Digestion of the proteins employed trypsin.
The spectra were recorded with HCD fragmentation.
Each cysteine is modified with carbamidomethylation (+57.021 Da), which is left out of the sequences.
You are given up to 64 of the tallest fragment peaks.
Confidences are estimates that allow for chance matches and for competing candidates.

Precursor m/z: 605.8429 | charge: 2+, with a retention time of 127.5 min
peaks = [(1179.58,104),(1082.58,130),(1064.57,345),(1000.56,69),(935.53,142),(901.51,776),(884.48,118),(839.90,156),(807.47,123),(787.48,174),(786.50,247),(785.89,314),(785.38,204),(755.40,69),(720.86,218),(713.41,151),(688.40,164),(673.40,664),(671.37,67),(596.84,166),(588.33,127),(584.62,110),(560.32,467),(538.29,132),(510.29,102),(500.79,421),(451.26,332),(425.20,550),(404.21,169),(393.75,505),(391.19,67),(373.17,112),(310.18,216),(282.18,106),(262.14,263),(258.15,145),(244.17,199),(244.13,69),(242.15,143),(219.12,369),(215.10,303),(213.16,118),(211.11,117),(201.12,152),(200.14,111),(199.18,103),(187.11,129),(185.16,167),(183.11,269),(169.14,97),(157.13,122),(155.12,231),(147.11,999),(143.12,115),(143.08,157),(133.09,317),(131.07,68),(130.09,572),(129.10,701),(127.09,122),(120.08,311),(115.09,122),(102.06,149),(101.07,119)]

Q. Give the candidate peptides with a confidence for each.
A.
1. [Gln->pyro-Glu]-QVVDLIRAGEK	99%

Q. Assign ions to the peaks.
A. 147.11 is y1+; 901.51 is y8+; 129.10 is y1-H2O+; 673.40 is y6+; 130.09 is y1-NH3+; 425.20 is b4+; 393.75 is y7++; 560.32 is y5+; 500.79 is y9++; 1064.57 is b10+; 451.26 is y8++; 215.10 is internal VD; 183.11 is a2+; 310.18 is b3+; 404.21 is y4+; 596.84 is precursor-H2O++; 102.06 is immonium E; 258.15 is y2-H2O+; 935.53 is b9+; 538.29 is b5+; 187.11 is internal VD-CO; 807.47 is b7+; 101.07 is immonium Q; 884.48 is y8-NH3+; 211.11 is b2+; 282.18 is a3+; 510.29 is a5+

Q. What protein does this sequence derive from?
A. Sorting nexin-27 (SNX27, Q96L92), residues 116 to 126.

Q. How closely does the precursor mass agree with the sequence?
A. The calculated m/z comes out at 605.8431, for an error of -0.4 ppm.